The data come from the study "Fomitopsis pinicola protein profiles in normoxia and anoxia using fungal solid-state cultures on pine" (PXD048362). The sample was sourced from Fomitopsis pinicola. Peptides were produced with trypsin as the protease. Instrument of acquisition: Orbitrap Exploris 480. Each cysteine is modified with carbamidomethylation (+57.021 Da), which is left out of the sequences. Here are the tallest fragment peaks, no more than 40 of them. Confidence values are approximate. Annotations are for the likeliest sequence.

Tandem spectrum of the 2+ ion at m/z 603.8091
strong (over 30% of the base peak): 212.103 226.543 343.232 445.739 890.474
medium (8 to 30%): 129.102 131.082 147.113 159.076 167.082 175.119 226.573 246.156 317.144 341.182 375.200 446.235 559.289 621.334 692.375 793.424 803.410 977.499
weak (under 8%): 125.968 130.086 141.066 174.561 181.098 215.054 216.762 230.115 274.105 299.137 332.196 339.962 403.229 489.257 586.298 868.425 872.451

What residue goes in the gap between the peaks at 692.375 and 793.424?
gap=101.049; residue=threonine (T); residue mass=101.048

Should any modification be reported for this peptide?
Nope.

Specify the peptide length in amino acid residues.
The peptide is 13 residues long.

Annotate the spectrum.
147.113 → y1 +K
332.196 → y3 +GQ
403.229 → y4 +A
621.334 → y6 +AF
692.375 → y7 +A
793.424 → y8 +T
890.474 → y9 +P
445.739 → y9++
977.499 → y10 +S
489.257 → y10++
159.076 → b2 +AS
230.115 → b3 +A
317.144 → b4 +S
129.102 → y1-H2O
130.086 → y1-NH3
872.451 → y9-H2O
559.289 → y12-H2O++
141.066 → b2-H2O
212.103 → b3-H2O
299.137 → b4-H2O
131.082 → a2
341.182 → int(PTAA)

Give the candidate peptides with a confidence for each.
ASASPTAAFAGQK
Conf.: 99%

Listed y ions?
y1, y3, y4, y6, y7, y8, y9 and y10.

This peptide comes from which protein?
Isocitrate dehydrogenase [NAD] subunit 2, mitochondrial (FOMPIDRAFT_1022325, S8EFI1, Fomitopsis schrenkii), residues 25 to 37.

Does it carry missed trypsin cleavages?
Zero.